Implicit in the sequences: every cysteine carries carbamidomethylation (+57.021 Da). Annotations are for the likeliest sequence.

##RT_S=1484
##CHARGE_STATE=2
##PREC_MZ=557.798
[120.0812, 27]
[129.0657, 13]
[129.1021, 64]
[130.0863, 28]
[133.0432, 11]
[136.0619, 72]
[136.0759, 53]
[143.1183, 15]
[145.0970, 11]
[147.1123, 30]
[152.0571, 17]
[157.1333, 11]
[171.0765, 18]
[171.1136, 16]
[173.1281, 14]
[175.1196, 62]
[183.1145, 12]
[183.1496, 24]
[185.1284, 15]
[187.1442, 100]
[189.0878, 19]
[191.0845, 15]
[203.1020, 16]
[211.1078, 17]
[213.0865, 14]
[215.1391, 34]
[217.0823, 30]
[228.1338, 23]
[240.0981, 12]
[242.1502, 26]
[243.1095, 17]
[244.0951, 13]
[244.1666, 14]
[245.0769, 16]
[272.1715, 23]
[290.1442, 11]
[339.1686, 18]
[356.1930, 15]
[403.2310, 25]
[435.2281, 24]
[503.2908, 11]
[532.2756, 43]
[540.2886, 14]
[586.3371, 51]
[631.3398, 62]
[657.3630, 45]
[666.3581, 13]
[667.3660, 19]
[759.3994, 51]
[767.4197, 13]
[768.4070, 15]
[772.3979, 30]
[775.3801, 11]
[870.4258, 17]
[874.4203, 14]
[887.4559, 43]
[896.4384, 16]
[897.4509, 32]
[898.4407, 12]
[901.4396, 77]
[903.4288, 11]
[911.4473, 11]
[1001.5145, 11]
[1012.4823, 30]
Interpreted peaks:
631.3398,y5
175.1196,y1
759.3994,y6
532.2756,y4
887.4559,y7
403.2310,y3
435.2281,y7-H2O^2+
228.1338,b2
339.1686,b3-NH3
211.1078,b2-NH3
870.4258,y7-NH3
356.1930,b3
1001.5145,y8
290.1442,y2
Interpretation: LNQQVEIDR, very high, 99%
Mods: none; Molecular formula: C46H79N15O17; Monoisotopic mass: 1113.5778 Da; Matched intensity: 26%; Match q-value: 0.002; Precursor neutral mass: 1113.581 Da; Order not fixed by the main ion series: none

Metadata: Sample conditions: organism: Turritopsis sp; material: cyst; treatment: mechanical injury. Peptides were produced with trypsin as the protease. Spectra were acquired by HCD fragmentation; the instrument was LTQ Orbitrap.